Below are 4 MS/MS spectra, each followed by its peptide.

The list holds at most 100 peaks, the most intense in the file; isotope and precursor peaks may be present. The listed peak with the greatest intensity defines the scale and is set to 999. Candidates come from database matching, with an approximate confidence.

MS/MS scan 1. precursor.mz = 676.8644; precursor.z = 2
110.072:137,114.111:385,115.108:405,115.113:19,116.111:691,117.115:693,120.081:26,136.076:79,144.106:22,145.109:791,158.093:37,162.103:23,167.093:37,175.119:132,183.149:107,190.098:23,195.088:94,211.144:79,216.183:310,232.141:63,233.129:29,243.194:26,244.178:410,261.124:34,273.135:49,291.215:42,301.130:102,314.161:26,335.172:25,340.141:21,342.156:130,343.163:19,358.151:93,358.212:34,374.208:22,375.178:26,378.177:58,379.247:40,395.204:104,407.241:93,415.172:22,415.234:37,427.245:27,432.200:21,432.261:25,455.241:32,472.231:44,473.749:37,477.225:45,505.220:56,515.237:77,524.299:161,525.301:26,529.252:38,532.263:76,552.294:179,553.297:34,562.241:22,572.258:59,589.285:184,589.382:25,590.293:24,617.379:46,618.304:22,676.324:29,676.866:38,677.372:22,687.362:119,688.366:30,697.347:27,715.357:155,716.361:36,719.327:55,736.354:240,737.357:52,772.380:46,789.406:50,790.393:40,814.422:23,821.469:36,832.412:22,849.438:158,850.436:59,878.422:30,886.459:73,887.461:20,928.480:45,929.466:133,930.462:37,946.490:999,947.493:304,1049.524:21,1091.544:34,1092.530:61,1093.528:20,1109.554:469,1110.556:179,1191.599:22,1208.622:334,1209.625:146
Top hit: (itraq4)-VYPLFGHYGR (prob. 99%)
Source protein: CUB and zona pellucida-like domain-containing protein 1 (Cuzd1, P70412) | Residues the ladder does not order: none
Fragment matches: 110.072: immonium H, 114.111: reporter ion, 115.108: reporter ion, 115.113: reporter ion, 116.111: reporter ion, 117.115: reporter ion, 120.081: immonium F, 136.076: immonium Y, 145.109: tag ion, 158.093: y1-NH3, 167.093: internal GH-CO, 175.119: y1, 183.149: internal PL-CO, 195.088: internal GH, 211.144: internal PL, 216.183: a1, 232.141: y2, 233.129: internal YP-CO, 244.178: b1, 261.124: internal YP, 273.135: internal HY-CO, 301.130: internal HY, 342.156: internal FGH, 343.163: internal FGH+i, 358.151: internal GHY, 358.212: internal PLF, 374.208: internal YPL, 378.177: y3-NH3, 379.247: a2, 395.204: y3, 407.241: b2, 415.172: internal GHYG, 415.234: internal PLFG, 455.241: internal LFGH, 473.749: y8^2, 505.220: internal FGHY, 515.237: y4-NH3, 532.263: y4, 552.294: b8-H2O^2, 572.258: y5-NH3, 589.285: y5, 589.382: a4, 590.293: y5+i, 617.379: b4, 676.866: parent^2, 677.372: parent^2+i, 715.357: internal PLFGHY, 716.361: internal PLFGHY+i, 719.327: y6-NH3, 736.354: y6, 737.357: y6+i, 821.469: b6, 832.412: y7-NH3, 849.438: y7, 850.436: y7+i, 929.466: y8-NH3, 930.462: y8-NH3+i, 946.490: y8, 947.493: y8+i, 1092.530: y9-NH3, 1093.528: y9-NH3+i, 1109.554: y9, 1110.556: y9+i

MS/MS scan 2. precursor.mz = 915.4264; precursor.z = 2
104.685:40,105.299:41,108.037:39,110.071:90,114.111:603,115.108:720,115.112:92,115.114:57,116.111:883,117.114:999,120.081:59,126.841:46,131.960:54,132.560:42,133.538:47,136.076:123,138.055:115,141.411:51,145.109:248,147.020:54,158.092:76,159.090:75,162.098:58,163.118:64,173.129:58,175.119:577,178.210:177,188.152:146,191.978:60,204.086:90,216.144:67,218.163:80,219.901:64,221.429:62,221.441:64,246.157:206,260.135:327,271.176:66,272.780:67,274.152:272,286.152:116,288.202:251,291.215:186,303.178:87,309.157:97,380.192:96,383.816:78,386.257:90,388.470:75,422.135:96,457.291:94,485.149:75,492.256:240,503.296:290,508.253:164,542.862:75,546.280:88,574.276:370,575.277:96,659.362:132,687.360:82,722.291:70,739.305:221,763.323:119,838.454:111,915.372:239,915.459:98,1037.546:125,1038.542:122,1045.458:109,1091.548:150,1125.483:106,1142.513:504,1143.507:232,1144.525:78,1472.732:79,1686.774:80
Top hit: (itraq4)-DYSNDWSLSDTVQR (prob. 90%)
Source protein: Spermatogenesis-defective protein 39 homolog (Vipas39, Q8BGQ1) | Residues the ladder does not order: Y2-D5, W6-L8, S9-D10, T11-V12
Fragment matches: 114.111: reporter ion, 115.108: reporter ion, 115.112: reporter ion, 115.114: reporter ion, 116.111: reporter ion, 117.114: reporter ion, 136.076: immonium Y, 145.109: tag ion, 158.092: y1-NH3, 159.090: immonium W, 175.119: y1, 260.135: b1, 286.152: y2-NH3, 303.178: y2, 503.296: y4, 546.280: y9^2, 739.305: b5, 1091.548: y9, 1125.483: b8

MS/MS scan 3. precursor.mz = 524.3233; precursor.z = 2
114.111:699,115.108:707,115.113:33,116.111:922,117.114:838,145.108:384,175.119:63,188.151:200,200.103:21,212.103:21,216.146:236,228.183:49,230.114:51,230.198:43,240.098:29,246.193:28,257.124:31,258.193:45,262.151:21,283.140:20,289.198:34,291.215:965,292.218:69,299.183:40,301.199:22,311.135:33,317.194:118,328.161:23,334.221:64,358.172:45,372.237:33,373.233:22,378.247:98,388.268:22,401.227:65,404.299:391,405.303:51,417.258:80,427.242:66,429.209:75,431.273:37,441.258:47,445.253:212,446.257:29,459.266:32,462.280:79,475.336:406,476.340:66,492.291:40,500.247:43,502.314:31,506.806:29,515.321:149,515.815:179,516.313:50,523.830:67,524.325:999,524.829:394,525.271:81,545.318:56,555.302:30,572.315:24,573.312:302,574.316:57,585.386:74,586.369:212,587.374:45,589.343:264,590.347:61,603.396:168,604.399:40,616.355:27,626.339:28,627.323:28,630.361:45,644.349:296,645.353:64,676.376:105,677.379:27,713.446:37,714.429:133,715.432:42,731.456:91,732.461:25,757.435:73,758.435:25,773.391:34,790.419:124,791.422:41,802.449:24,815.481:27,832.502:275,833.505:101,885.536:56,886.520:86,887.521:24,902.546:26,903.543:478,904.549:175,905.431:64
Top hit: (itraq4)-ATQQAIK(itraq4) (prob. 99%)
Source protein: Cilia- and flagella-associated protein 77 (Cfap77, A0A087WRI3) | Residues the ladder does not order: none
Fragment matches: 114.111: reporter ion, 115.108: reporter ion, 115.113: reporter ion, 116.111: reporter ion, 117.114: reporter ion, 145.108: tag ion, 188.151: a1, 200.103: internal QA, 212.103: internal TQ-H2O, 216.146: b1, 230.114: internal TQ, 257.124: internal QQ, 289.198: a2, 291.215: y1, 292.218: y1+i, 299.183: b2-H2O, 317.194: b2, 328.161: internal QQA, 358.172: internal TQQ, 404.299: y2, 405.303: y2+i, 417.258: a3, 427.242: b3-H2O, 429.209: internal TQQA, 445.253: b3, 446.257: b3+i, 475.336: y3, 476.340: y3+i, 515.321: parent-H2O^2, 515.815: parent-NH3^2, 516.313: parent-NH3^2+i, 524.325: parent^2, 524.829: parent^2+i, 545.318: a4, 555.302: b4-H2O, 573.312: b4, 574.316: b4+i, 585.386: y4-H2O, 586.369: y4-NH3, 587.374: y4-NH3+i, 603.396: y4, 604.399: y4+i, 616.355: a5, 626.339: b5-H2O, 627.323: b5-NH3, 644.349: b5, 645.353: b5+i, 714.429: y5-NH3, 715.432: y5-NH3+i, 731.456: y5, 732.461: y5+i, 757.435: b6, 758.435: b6+i, 815.481: y6-NH3, 832.502: y6, 833.505: y6+i

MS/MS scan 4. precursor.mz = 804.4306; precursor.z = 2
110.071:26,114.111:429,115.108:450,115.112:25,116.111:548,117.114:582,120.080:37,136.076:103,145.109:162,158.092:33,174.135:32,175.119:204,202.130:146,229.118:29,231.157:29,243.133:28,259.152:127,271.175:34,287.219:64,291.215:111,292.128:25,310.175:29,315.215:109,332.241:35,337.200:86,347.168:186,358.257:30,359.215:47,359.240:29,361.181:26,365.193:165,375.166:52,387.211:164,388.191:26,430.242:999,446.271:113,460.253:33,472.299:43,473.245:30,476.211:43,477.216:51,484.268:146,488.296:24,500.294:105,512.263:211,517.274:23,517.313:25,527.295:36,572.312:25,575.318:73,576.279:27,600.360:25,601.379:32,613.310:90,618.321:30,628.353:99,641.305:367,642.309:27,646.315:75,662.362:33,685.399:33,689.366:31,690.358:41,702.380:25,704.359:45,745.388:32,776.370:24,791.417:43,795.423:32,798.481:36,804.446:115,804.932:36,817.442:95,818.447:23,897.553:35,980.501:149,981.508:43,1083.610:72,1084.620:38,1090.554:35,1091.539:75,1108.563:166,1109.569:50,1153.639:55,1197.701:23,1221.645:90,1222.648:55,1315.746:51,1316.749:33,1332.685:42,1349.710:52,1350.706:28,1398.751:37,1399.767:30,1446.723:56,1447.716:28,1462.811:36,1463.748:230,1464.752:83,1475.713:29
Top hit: (itraq4)-NQLQYLEESAIR (prob. 99%)
Source protein: Outer dynein arm-docking complex subunit 3 (ODAD3, Q8BSN3) | Residues the ladder does not order: A10-I11
Fragment matches: 114.111: reporter ion, 115.108: reporter ion, 115.112: reporter ion, 116.111: reporter ion, 117.114: reporter ion, 136.076: immonium Y, 145.109: tag ion, 158.092: y1-NH3, 175.119: y1, 231.157: a1, 259.152: b1, 271.175: y2-NH3, 359.215: a2, 359.240: y3, 387.211: b2, 446.271: y4, 472.299: a3, 500.294: b3, 575.318: y5, 600.360: a4, 628.353: b4, 704.359: y6, 791.417: b5, 795.423: parent-H2O^2, 817.442: y7, 818.447: y7+i, 980.501: y8, 981.508: y8+i, 1090.554: y9-H2O, 1091.539: y9-NH3, 1108.563: y9, 1109.569: y9+i, 1221.645: y10, 1222.648: y10+i, 1332.685: y11-NH3, 1349.710: y11, 1350.706: y11+i

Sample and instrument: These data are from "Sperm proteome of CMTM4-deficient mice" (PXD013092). The sample analysed here came from Mus musculus. The proteins underwent trypsin digestion. Instrument used: Q Exactive.